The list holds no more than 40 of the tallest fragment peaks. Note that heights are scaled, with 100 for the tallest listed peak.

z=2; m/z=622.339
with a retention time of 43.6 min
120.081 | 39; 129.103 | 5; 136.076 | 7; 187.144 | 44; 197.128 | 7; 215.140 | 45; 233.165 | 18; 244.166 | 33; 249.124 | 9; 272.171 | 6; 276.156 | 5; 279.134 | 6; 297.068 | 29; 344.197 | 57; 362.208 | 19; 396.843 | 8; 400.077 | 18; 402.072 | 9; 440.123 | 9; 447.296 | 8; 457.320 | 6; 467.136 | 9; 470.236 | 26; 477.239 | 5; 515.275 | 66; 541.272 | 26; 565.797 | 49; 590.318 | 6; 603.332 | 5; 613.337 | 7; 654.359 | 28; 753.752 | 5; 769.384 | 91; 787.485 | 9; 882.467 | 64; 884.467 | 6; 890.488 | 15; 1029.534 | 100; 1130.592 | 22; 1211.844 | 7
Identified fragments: 276.156 -> y2 +EK; 470.236 -> y4 +GH; 541.272 -> y5 +A; 654.359 -> y6 +L; 769.384 -> y7 +D; 882.467 -> y8 +I; 1029.534 -> y9 +F; 515.275 -> y9^2+; 1130.592 -> y10 +T; 565.797 -> y10^2+; 215.140 -> b2 +IT; 362.208 -> b3 +F; 590.318 -> b5 +ID; 129.103 -> y1-H2O; 197.128 -> b2-H2O; 344.197 -> b3-H2O; 187.144 -> a2; 613.337 -> precursor-H2O^2+; 249.124 -> int. TF; 120.081 -> immonium F
First choice: ITFIDLAGHEK (very strong)
Formula: C57H90N14O17
Protein match: GTP-binding protein 1 (GTPBP1, O00178)
Protein positions: 248-258
Taxon: Homo sapiens
Precursor neutral mass: 1242.663 Da
Order not shown by the fragments: G8-H9, E10-K11

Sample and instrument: The sample comes from Homo sapiens. Frag. method: HCD.